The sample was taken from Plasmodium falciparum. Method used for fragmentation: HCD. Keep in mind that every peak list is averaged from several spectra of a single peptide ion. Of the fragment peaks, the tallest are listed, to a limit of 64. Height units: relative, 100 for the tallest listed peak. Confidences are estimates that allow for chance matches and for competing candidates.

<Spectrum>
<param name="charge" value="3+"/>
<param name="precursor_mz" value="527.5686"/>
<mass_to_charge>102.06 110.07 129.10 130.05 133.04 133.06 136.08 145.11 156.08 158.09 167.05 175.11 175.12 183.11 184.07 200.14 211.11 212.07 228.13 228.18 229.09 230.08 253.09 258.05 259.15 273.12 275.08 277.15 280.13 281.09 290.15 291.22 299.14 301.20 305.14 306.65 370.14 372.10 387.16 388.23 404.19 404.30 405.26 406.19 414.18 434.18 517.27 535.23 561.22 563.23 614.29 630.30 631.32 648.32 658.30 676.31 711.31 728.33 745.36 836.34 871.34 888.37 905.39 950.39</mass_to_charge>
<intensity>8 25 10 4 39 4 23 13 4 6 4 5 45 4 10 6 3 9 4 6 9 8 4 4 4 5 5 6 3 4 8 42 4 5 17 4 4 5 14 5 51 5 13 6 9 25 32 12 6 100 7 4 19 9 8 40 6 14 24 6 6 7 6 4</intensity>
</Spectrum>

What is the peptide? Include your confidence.
* (itraq4)-C(cam)EELC(cam)NNINDR, probability 0.99

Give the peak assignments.
102.06: imm(E) | 133.04: imm(C(cam)) | 145.11: tag ion | 158.09: y1-NH3 | 175.12: y1 | 200.14: NI-CO internal | 228.13: NI internal | 229.09: NN internal | 230.08: ND internal | 273.12: y2-NH3 | 275.08: C(cam)N internal | 277.15: a1 | 290.15: y2 | 305.14: b1 | 387.16: y3-NH3 | 404.19: y3 | 406.19: a2 | 434.18: b2 | 517.27: y4 | 535.23: a3 | 563.23: b3 | 614.29: y5-NH3 | 631.32: y5 | 648.32: a4 | 658.30: b4-H2O | 676.31: b4 | 728.33: y6-NH3 | 745.36: y6 | 836.34: b5 | 888.37: y7-NH3 | 905.39: y7 | 950.39: b6